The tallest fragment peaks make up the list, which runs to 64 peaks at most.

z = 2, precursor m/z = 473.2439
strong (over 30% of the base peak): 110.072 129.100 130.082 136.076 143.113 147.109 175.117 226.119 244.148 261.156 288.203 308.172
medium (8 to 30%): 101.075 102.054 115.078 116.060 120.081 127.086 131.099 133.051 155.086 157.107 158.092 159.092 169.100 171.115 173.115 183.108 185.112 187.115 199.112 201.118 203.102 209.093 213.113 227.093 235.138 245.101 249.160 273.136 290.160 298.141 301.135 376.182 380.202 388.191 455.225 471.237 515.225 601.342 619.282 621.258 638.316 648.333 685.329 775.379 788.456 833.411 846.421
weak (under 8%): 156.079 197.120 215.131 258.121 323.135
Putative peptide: GLHYVDNK (95%)
Modifications: none
Elemental formula: C42H64N12O13
Calculated monoisotopic mass: 944.4716 Da
Bonds covered: 5 of 7
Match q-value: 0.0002
Protein match: Ezrin (EZR, P15311)
Location: 46-53
Observed mass: 944.473 Da
Fragment matches:
* 110.072 = immonium H
* 136.076 = immonium Y
* 308.172 = b3
* 261.156 = y2
* 388.191 = y6++
* 290.160 = b3-H2O
* 171.115 = b2
* 515.225 = HYVD internal
* 638.316 = y5
* 775.379 = y6
* 685.329 = b6
* 471.237 = b4
* 376.182 = y3

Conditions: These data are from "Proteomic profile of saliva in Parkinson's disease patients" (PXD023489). Sample species: Homo sapiens. Experimental condition: material: saliva. Proteins were proteolysed with trypsin. Acquisition was done on Q Exactive.